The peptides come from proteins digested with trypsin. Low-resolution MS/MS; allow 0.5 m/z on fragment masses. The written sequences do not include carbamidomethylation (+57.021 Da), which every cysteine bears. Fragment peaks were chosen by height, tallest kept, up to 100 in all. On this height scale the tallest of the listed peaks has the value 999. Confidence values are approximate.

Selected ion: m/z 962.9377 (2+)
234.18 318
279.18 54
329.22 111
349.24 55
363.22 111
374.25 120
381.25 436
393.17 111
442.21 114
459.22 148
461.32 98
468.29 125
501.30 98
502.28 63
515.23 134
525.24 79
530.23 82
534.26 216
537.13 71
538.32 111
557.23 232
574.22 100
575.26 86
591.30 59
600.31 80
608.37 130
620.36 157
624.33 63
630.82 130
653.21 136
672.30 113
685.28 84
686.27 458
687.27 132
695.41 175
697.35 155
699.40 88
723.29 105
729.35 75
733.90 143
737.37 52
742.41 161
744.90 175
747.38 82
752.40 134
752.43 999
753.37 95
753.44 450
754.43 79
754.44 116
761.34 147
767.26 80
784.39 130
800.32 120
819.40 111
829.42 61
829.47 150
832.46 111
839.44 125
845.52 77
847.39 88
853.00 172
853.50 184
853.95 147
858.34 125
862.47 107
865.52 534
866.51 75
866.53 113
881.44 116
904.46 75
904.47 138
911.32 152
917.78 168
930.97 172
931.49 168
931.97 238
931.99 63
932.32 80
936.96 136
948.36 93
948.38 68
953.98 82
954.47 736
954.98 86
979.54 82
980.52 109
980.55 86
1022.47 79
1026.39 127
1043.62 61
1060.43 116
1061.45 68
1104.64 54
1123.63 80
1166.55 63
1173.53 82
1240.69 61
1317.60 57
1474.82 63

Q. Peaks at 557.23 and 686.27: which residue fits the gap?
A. A residue mass of 129.04, that of glutamate (E), matches the observed gap of 129.04.

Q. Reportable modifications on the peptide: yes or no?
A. Yes. To report: oxidation on M7.

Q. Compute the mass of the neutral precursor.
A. Subtract 1.00728 from the m/z and multiply the result by 2: 1923.861 Da.

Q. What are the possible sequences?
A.
#1 YYDDENM(+15.99)ILGSNLFSK: 99%

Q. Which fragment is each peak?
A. 234.18 y2, 381.25 y3, 608.37 y5, 695.41 y6, 752.43 y7, 865.52 y8, 620.36 y11++, 742.41 y13++, 881.44 y15++, 442.21 b3, 557.23 b4, 686.27 b5, 800.32 b6, 1060.43 b8, 1173.53 b9, 1317.60 b11, 363.22 y3-H2O, 591.30 y5-NH3, 953.98 p-H2O++, 687.27 b5 isotope, 753.37 y7 isotope, 866.51 y8 isotope, 1061.45 b8 isotope

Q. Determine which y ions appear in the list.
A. y2, y3, y5, y6, y7, y8, y11, y13 and y15.

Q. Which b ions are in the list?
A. b3, b4, b5, b6, b8, b9 and b11.

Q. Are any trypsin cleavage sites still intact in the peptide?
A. No missed cleavages.